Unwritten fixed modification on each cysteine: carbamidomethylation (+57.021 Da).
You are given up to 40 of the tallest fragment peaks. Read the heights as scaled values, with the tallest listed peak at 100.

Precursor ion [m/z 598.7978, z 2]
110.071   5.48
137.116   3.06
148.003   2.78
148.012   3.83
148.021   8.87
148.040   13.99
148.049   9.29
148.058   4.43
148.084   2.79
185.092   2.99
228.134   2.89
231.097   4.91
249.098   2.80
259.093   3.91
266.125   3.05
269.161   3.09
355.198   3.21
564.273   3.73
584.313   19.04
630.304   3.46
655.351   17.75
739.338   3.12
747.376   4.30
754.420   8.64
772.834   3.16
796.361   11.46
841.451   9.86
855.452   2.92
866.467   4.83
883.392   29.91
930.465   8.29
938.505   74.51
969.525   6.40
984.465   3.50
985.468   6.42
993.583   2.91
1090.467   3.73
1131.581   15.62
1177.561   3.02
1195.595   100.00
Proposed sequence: EEPSVAPSSTGK(+8.01) - 0.90
Mods: a heavy SILAC label on K12 | Mass error: -0.1 ppm | Matched intensity: 34% | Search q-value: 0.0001 | Species: Homo sapiens | Measured neutral mass: 1195.581 Da | Order not shown by the fragments: P7-K12
Interpreted peaks:
mz,ion
137.116,y1-H2O
231.097,a2
259.093,b2
355.198,int PSVA
584.313,y6
655.351,y7
754.420,y8
841.451,y9
938.505,y10

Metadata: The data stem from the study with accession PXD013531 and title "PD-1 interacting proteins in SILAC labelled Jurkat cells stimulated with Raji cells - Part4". Origin (species): Homo sapiens. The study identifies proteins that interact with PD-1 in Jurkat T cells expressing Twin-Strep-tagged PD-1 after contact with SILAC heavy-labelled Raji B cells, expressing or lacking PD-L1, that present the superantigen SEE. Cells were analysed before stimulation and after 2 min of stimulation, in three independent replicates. Protein cleavage by trypsin. Acquisition was done on Orbitrap Fusion Lumos. The software merged each recognised isotope cluster into one peak at charge 1.